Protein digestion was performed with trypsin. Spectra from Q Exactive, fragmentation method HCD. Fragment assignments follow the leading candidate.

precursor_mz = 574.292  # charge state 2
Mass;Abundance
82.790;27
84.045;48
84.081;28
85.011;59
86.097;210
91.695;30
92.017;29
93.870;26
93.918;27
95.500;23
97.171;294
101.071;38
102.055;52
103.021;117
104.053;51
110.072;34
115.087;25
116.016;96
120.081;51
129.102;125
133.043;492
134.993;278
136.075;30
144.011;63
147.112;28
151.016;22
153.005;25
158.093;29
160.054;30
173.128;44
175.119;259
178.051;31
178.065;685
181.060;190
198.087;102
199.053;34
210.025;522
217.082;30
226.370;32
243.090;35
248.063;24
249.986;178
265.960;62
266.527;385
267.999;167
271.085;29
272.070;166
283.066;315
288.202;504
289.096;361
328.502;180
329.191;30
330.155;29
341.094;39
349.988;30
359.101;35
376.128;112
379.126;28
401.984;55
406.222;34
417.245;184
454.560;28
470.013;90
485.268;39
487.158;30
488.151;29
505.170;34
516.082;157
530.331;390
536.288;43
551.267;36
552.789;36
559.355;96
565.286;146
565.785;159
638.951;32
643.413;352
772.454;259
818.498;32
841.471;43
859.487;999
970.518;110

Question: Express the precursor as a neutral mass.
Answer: The calculation (m/z − 1.00728) × 2 returns 1146.569 Da.

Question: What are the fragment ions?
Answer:
175.12: y1 +R
288.20: y2 +L
417.25: y3 +E
530.33: y4 +L
643.41: y5 +I
772.45: y6 +E
859.49: y7 +S
289.10: b2 +C(+57.02)Q
376.13: b3 +S
505.17: b4 +E
158.09: y1-17
841.47: y7-18
970.52: y8-17
485.27: y8-18(2+)
271.09: b2-18
272.07: b2-17
359.10: b3-17
487.16: b4-18
133.04: a1
565.29: precursor-18(2+)
217.08: internal-SE
84.05: immonium E-18
86.10: immonium L/I
101.07: immonium Q
102.06: immonium E
565.79: precursor-18(2+) 13C

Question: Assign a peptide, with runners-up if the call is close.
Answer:
1. C(+57.02)QSEILELR | firm, 99%